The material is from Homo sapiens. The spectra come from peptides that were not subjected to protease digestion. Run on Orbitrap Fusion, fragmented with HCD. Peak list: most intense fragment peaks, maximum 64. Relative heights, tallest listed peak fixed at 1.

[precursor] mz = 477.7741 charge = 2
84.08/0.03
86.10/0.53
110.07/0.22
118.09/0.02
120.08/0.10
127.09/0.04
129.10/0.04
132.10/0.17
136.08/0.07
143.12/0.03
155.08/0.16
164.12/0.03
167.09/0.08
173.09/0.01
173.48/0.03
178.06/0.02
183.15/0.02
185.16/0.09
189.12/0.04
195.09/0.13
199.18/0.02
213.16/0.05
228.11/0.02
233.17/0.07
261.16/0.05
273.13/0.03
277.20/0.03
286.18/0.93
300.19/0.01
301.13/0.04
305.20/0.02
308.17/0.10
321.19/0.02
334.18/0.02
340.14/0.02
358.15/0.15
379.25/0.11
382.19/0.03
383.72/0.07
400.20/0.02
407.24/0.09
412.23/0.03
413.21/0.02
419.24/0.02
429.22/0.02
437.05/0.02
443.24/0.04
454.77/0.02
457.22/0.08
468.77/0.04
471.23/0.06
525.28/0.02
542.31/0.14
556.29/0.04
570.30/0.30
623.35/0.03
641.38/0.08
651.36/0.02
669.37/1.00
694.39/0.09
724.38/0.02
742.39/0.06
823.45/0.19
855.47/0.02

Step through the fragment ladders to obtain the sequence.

Precursor m/z 477.7741, charge 2+, neutral mass 953.534 Da.

In the y series, reading runs from the C-terminus and begins at water plus a proton (19.018):
y1 132.10: +113.08 = L/I
y2 189.12: +57.02 = G
y3 286.18: +97.06 = P
y 742.39: +456.21 = a stretch of undetermined residues
y 855.47: +113.08 = L/I
Subtracting the last y ion from MH+: 99.07 = V

Stepping through the b ions from the N-terminus, beginning from a proton (1.007):
b2 213.16: +212.15 = a gap, perhaps L/I + V
b4 407.24: +194.08 = a gap, perhaps G + H
b5 570.30: +163.06 = Y
b6 669.37: +99.07 = V
b8 823.45: +154.08 = a gap, perhaps G + P
(MH+ - H2O) less the final b ion: 113.08 = L/I

Sequence with mass gaps: VL(194.08 Da)YVPGL. L = Leu or Ile.

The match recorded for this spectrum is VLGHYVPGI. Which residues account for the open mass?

194.08 = GH (calculated 194.080)
The peptide's calculated mass is 953.533 Da.

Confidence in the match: 0.99
Explained peaks: imm. L/I (86.10) | imm. H (110.07) | PG-CO internal (127.09) | y1 (132.10) | imm. Y (136.08) | PG internal (155.08) | GH-CO internal (167.09) | a2 (185.16) | y2 (189.12) | GH internal (195.09) | b2 (213.16) | HY-CO internal (273.13) | y3 (286.18) | HY internal (301.13) | LGH internal (308.17) | GHY internal (358.15) | a4 (379.25) | b7(2+) (383.72) | HYV internal (400.20) | b4 (407.24) | b8(2+) (412.23) | GHYV internal (457.22) | p-H2O(2+) (468.77) | LGHY internal (471.23) | a5 (542.31) | b5 (570.30) | a6 (641.38) | b6-H2O (651.36) | b6 (669.37) | y7 (742.39) | b8 (823.45) | y8 (855.47)